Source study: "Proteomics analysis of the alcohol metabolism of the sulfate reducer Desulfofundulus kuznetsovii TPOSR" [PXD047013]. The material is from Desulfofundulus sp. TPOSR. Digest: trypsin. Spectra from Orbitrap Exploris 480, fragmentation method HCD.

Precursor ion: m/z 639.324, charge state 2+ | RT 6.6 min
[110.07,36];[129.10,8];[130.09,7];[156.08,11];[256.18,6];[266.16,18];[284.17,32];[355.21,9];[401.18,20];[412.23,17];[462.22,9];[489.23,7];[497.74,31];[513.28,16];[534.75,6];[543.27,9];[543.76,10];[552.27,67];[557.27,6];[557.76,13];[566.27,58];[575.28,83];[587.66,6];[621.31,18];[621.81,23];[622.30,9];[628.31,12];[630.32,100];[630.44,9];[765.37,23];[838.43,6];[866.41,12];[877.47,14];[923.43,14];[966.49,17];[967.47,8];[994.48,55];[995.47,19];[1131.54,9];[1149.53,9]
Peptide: REDLNHTGAHK (confidence 99%)
Modified residues: none | Chemical formula: C52H84N20O18 | Calculated mass: 1276.6272 Da | Cleavages seen: 7 of 10 | Observed mass: 1276.633 Da | Order not shown by the fragments: R1-D3, L4-N5
What each peak is: 630.32 prec-H2O++ | 552.27 y10-H2O++ | 566.27 b10++ | 994.48 b9+ | 110.07 immonium H | 284.17 y2+ | 497.74 b9++ | 765.37 b6+ | 401.18 b3+ | 266.16 y2-H2O+ | 412.23 y4+ | 513.28 y5+ | 923.43 b8+ | 877.47 y8+ | 557.76 b10-NH3++ | 866.41 b7+ | 628.31 b5+ | 462.22 b8++ | 1131.54 b10+ | 355.21 y3+ | 129.10 y1-H2O+ | 489.23 b9-NH3++ | 130.09 y1-NH3+ | 557.27 b10-H2O++